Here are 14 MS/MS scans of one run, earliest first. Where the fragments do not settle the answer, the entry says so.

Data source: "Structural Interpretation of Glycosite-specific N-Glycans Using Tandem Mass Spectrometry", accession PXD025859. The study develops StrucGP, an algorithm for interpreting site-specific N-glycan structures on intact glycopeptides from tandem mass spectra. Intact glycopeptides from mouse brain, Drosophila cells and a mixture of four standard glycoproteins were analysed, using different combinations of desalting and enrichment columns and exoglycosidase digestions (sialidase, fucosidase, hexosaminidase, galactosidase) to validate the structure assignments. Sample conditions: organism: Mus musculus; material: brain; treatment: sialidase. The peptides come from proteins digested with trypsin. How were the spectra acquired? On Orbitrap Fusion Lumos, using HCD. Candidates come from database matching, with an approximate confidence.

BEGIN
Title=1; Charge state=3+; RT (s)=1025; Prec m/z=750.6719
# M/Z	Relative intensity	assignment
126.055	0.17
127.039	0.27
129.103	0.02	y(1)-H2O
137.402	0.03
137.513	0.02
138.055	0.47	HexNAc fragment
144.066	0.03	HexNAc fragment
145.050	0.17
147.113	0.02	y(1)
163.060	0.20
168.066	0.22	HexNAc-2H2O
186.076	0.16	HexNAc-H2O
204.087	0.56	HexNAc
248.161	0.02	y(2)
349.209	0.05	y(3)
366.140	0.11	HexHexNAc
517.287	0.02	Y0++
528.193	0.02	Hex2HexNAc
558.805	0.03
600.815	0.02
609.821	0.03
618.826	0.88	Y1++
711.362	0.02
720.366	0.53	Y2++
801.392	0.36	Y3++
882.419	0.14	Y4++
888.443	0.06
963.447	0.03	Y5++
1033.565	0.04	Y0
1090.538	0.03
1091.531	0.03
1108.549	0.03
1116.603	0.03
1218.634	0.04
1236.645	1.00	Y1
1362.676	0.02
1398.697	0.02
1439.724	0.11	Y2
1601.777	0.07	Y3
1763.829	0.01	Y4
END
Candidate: IRN(HexNAc2Hex5)VSDTTK
Reliability: probable, 90%

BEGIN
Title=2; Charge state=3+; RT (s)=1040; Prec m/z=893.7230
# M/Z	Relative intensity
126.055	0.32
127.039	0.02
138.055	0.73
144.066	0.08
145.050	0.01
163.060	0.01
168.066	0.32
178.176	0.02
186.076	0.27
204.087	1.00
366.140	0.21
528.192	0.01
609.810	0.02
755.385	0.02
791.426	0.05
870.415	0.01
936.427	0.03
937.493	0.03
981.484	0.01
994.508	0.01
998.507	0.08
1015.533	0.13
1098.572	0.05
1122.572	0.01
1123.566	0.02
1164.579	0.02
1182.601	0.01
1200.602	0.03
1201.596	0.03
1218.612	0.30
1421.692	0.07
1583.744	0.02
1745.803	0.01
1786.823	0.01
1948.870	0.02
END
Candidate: no reliable match

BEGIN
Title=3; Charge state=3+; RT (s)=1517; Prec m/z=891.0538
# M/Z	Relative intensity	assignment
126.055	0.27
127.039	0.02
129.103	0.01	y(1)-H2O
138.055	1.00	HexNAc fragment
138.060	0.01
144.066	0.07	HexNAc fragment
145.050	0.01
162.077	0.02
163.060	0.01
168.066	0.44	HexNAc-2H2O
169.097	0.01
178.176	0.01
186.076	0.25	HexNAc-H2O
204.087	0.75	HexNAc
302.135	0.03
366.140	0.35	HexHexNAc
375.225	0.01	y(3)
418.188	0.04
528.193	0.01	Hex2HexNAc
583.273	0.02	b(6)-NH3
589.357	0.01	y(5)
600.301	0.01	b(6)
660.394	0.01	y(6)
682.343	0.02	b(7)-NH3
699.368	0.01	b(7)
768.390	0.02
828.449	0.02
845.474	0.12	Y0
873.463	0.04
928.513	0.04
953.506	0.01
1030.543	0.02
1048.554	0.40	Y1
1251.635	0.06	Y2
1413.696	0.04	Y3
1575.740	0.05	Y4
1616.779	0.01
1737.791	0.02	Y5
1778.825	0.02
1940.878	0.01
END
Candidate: AN(HexNAc5Hex5)ATIEVK
Reliability: probable, 90%

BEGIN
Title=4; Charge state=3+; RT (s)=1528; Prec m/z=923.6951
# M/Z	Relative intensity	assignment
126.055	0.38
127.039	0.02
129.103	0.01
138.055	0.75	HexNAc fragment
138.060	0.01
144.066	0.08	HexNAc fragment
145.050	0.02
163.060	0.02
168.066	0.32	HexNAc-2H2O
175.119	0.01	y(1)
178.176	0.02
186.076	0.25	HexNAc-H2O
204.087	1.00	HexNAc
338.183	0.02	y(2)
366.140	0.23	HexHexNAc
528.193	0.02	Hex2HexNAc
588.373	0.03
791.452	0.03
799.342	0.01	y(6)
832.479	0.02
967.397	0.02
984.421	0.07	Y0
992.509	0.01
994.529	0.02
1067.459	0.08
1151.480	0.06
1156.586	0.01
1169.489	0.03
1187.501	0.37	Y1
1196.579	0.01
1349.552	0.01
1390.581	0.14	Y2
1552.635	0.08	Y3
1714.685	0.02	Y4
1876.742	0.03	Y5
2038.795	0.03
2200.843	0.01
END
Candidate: N(HexNAc4Hex6)ASNMEYR
Reliability: probable, 90%

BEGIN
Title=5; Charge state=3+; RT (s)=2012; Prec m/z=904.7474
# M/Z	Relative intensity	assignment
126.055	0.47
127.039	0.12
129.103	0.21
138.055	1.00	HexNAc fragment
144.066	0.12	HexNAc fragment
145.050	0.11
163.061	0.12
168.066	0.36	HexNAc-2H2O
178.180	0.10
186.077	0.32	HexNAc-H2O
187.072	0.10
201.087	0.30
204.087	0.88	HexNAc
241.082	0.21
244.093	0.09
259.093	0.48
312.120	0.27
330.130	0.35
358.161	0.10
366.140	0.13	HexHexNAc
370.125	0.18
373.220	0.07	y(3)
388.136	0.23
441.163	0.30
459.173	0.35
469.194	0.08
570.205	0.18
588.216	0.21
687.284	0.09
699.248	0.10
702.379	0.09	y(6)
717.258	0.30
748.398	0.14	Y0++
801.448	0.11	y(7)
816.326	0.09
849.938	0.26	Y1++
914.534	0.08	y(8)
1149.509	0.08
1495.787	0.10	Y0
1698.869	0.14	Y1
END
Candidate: AN(HexNAc2Hex5)GTTHLVVTEPTR
Reliability: probable, 90%

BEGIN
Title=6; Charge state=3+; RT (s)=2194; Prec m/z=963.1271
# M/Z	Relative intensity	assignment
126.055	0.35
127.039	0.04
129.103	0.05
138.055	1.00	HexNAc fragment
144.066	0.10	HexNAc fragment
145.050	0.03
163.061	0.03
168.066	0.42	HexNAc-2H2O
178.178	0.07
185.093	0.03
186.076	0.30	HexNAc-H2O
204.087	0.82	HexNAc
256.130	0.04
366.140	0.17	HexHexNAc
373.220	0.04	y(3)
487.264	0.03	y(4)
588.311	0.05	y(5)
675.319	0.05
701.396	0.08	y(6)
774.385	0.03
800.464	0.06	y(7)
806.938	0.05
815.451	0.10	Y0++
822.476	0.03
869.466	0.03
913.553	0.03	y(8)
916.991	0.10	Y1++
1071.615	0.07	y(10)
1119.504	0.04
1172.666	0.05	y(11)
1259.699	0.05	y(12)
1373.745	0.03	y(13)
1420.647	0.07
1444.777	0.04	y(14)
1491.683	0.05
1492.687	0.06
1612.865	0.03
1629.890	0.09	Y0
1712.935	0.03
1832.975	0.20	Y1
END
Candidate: GKANSTGTLVITNPTR with an N-glycan of about 1257 Da, composition not settled
Reliability: probable, 90%

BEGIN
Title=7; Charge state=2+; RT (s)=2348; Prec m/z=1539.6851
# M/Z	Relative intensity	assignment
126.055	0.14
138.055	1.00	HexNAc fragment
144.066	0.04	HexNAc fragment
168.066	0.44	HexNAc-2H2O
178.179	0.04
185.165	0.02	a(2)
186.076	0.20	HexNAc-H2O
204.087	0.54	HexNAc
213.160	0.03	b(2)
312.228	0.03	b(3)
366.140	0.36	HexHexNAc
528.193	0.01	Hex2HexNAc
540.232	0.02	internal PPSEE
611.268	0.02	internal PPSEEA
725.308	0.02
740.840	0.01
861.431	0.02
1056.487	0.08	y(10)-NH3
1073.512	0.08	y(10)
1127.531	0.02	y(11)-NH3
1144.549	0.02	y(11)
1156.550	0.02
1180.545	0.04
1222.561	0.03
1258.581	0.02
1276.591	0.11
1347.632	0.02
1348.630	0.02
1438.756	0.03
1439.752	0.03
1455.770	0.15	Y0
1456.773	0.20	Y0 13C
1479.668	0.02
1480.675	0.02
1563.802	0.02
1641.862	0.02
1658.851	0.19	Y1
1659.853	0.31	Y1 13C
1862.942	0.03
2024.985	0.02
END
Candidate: VLVAPPSEEAN(HexNAc4Hex5)TTK
Reliability: probable, 90%

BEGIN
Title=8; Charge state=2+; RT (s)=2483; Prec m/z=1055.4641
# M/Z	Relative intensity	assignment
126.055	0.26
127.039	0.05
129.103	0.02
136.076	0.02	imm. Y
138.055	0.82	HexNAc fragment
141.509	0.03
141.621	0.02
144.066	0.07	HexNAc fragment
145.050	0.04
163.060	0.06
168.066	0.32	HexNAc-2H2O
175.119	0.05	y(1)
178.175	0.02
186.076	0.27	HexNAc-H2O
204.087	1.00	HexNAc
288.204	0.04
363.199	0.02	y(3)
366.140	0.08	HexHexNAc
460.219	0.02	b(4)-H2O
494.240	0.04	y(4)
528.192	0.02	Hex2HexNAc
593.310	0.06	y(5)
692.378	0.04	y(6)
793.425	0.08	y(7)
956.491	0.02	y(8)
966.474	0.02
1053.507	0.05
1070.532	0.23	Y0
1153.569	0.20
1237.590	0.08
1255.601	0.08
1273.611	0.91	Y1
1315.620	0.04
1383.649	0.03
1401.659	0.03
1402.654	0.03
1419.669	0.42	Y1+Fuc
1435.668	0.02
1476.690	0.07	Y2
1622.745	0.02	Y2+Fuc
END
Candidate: N(HexNAc2Hex3Fuc1)YTVVMSTR with an M+1 precursor
Reliability: probable, 90%

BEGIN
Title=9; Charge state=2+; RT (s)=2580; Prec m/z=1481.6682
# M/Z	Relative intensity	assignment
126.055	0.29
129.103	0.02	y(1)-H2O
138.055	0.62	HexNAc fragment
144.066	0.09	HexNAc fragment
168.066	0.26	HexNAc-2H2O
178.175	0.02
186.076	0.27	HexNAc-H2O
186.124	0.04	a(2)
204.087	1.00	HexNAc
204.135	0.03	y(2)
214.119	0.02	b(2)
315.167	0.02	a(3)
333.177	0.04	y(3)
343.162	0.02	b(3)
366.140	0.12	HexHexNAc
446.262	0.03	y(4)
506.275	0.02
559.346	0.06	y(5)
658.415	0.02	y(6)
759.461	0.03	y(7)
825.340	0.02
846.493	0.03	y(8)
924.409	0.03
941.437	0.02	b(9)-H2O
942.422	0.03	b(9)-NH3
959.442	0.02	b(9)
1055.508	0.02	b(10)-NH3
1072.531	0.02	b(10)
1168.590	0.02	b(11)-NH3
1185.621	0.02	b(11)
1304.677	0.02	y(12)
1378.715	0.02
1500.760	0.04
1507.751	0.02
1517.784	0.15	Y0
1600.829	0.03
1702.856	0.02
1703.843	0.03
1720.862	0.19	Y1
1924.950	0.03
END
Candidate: NVETNNSTVLIEGK with an N-glycan of composition HexNAc4Hex3Fuc1 (+1444.534 Da); the site is not settled
Reliability: probable, 90%

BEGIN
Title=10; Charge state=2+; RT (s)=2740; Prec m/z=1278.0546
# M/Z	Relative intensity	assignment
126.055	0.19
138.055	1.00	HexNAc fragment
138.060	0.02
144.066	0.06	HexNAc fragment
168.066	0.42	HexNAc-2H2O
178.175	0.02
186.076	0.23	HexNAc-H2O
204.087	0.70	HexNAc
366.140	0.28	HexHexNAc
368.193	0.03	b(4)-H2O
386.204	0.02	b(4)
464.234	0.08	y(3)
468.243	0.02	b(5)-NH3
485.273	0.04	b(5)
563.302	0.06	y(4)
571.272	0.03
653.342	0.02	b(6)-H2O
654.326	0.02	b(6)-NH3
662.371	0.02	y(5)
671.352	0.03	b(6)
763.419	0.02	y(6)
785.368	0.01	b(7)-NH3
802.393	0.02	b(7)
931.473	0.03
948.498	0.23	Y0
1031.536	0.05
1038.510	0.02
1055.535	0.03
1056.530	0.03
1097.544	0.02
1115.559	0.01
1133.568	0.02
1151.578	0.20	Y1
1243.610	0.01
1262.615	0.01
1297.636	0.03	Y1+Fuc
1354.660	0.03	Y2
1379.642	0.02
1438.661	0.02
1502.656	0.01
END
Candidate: NATVVWMK plus an N-glycan near 1607 Da; its composition is open
Reliability: probable, 90%

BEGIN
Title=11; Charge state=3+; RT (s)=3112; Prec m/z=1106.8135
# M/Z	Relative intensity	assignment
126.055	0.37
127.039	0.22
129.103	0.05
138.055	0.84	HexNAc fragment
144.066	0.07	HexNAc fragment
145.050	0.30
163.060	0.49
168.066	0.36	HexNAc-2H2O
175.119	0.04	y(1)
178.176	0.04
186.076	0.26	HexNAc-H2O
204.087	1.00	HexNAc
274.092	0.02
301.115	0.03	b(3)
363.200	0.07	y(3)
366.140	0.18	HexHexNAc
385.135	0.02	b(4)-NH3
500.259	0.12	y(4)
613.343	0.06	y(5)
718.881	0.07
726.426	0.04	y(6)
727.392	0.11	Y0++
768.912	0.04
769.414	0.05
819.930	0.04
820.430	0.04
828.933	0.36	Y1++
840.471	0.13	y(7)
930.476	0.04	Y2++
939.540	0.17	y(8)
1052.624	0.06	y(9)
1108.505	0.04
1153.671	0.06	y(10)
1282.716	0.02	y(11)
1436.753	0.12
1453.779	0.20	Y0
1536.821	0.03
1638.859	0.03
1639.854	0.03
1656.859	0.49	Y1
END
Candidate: GN(HexNAc2Hex9)ETIVNLIHSTR
Reliability: probable, 90%

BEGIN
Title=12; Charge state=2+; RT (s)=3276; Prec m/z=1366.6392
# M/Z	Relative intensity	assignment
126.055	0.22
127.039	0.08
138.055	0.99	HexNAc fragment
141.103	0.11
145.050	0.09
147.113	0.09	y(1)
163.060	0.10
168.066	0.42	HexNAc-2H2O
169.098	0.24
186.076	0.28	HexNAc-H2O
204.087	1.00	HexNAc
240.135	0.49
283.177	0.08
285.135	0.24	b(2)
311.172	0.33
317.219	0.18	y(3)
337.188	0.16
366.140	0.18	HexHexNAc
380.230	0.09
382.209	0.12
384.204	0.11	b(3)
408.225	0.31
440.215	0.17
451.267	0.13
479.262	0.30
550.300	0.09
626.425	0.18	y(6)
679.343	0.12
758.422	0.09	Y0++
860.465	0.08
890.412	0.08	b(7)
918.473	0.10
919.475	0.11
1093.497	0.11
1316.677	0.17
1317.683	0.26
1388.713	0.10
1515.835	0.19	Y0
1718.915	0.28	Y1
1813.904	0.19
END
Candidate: FHVN(HexNAc2Hex5)YTQPLVAVK
Reliability: probable, 90%

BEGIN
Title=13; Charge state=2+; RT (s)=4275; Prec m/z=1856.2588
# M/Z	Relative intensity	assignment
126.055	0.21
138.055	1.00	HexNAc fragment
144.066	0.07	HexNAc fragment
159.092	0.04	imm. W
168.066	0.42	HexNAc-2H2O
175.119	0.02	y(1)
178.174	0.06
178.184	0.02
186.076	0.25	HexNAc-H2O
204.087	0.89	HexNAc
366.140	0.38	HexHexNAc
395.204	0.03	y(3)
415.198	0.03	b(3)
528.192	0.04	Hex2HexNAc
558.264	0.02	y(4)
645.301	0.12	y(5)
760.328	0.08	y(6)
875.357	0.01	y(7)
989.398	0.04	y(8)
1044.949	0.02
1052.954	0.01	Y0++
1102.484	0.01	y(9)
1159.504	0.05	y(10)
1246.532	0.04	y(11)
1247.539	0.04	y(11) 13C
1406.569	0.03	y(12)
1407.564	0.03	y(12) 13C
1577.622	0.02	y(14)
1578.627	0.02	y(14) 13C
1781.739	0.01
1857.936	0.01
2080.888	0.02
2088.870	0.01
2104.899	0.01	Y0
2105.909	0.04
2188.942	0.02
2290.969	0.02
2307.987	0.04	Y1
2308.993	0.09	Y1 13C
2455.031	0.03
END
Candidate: LDWLGNC(cam)SGLNDDSYGYR, glycosylated (about 1607 Da of glycan, composition uncertain)
Reliability: probable, 90%

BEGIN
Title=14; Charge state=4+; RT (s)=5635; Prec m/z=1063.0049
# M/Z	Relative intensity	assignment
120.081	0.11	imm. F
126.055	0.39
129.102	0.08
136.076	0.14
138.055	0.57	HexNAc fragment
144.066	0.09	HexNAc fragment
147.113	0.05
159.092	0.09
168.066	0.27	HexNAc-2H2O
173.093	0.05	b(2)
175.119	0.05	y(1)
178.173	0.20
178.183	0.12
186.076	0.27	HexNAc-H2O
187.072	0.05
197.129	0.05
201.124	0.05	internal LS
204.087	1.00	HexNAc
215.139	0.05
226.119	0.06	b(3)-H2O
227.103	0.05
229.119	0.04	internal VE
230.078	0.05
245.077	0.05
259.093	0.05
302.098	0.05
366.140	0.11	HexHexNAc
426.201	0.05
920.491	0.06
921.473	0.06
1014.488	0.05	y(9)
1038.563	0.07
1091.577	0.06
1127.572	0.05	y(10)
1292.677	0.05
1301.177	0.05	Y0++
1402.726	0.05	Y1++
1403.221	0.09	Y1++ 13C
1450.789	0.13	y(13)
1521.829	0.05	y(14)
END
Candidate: ATAFNLSVEFAPIILLESHC(cam)AAAR, glycosylated (about 1648 Da of glycan, composition uncertain)
Reliability: probable, 90%